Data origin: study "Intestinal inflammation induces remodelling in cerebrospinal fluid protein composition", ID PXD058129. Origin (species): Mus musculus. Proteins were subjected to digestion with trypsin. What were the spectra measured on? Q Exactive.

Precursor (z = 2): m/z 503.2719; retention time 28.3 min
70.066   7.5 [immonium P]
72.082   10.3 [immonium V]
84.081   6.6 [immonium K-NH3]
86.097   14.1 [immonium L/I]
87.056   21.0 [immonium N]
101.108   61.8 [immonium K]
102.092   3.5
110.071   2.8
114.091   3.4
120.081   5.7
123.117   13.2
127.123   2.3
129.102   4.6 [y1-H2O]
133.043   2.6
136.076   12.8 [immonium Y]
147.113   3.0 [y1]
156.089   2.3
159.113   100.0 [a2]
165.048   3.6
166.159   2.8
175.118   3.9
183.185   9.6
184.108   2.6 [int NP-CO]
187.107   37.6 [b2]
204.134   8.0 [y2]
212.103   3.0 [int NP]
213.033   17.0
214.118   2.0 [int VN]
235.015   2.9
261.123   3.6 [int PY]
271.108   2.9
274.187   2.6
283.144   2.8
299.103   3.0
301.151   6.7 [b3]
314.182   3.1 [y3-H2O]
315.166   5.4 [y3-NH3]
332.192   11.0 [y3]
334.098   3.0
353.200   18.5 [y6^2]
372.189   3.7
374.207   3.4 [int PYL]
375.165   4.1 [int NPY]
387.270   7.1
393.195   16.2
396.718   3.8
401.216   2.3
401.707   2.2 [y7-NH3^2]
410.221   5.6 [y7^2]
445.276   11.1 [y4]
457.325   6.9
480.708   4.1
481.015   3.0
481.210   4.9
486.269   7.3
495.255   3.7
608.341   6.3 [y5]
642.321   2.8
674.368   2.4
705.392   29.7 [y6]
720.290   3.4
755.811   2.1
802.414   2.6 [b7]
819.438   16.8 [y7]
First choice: SVNPYLQGK (confidence 0.99)
Mods: none
Chemical formula: C45H72N12O14
Monoisotopic mass: 1004.5291 Da
Backbone bonds with an ion: 7 of 8
Taxon: Mus musculus
Measured neutral mass: 1004.529 Da